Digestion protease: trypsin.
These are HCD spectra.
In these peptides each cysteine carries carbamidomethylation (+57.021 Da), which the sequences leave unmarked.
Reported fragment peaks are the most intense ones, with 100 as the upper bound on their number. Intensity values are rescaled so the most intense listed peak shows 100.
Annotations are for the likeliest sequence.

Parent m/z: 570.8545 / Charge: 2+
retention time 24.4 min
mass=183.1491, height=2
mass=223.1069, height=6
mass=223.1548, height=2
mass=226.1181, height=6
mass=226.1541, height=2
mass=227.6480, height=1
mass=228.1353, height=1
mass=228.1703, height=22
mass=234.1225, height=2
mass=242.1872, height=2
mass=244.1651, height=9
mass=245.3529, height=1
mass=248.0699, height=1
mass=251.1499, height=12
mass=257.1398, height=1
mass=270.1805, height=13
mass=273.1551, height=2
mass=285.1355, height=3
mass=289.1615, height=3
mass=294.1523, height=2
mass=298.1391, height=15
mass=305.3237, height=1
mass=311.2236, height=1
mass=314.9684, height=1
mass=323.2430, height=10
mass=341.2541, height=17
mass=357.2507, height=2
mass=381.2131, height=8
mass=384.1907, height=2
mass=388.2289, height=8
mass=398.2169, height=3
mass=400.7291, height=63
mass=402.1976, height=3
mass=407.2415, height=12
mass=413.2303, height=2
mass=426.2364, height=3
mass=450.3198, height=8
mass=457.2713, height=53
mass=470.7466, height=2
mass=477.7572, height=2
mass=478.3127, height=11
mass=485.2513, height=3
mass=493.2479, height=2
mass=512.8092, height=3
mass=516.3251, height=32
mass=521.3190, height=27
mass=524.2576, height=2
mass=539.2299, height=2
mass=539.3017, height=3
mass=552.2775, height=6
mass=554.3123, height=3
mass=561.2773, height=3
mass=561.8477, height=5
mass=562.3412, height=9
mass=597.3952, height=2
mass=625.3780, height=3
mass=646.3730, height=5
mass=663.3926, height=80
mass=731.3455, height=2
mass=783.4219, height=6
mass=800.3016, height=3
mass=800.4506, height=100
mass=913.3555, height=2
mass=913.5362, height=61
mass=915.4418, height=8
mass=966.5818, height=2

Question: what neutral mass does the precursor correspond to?
Neutral mass = 2 × (m/z − 1.00728) = 1139.694 Da.

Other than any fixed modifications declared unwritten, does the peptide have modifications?
No, none.

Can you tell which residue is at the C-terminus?
Arginine [R].

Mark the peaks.
289.1615 = y2 +NR | 388.2289 = y3 +V | 516.3251 = y4 +K | 663.3926 = y5 +F | 800.4506 = y6 +H | 400.7291 = y6 2+ | 913.5362 = y7 +I | 457.2713 = y7 2+ | 521.3190 = y8 2+ +K | 228.1703 = b2 +VK | 341.2541 = b3 +I | 478.3127 = b4 +H | 625.3780 = b5 +F | 966.5818 = b8 +KVN | 783.4219 = y6-NH3 | 512.8092 = y8-NH3 2+ | 323.2430 = b3-H2O | 450.3198 = a4 | 561.8477 = precursor-H2O 2+ | 562.3412 = precursor-NH3 2+ | 223.1548 = int(IH-CO) | 242.1872 = int(KI) | 251.1499 = int(IH) | 257.1398 = int(HF-CO) | 285.1355 = int(HF) | 398.2169 = int(IHF) | 413.2303 = int(HFK)

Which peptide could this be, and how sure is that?
VKIHFKVNR
Estimated confidence: 99%
Other contenders: n/a

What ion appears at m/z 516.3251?
mz=516.3251; ion=y4; description=the last 4 residues (KVNR), charge 1+